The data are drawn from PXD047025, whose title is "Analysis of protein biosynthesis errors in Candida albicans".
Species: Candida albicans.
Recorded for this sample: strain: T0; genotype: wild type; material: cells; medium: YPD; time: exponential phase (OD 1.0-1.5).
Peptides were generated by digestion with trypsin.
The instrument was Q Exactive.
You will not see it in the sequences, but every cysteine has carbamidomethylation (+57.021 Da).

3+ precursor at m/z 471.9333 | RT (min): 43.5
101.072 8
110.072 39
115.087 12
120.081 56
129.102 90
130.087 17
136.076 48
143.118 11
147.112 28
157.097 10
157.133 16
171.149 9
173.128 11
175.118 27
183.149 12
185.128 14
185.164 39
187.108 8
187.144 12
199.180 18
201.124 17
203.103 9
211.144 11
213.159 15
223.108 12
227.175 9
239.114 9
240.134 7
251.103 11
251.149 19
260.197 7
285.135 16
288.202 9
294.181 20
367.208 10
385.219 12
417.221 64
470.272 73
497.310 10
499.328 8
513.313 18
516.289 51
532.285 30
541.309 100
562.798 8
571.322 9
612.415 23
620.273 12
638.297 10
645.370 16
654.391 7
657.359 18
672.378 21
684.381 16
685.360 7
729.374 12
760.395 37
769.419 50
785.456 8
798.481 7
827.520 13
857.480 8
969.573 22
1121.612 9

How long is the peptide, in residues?
It contains 12 residues.

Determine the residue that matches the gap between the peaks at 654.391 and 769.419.
Observed 115.028, residue mass 115.027, matched to aspartate (D).

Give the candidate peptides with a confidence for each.
  RIAEALDIFHTK | 99%

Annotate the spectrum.
- 147.11: y1 +K
- 385.22: y3 +HT
- 532.29: y4 +F
- 645.37: y5 +I
- 760.40: y6 +D
- 470.27: b4
- 541.31: b5 +A
- 654.39: b6 +L
- 769.42: b7 +D
- 129.10: y1-H2O
- 130.09: y1-NH3
- 367.21: y3-H2O
- 513.31: a5
- 110.07: imm(H)
- 120.08: imm(F)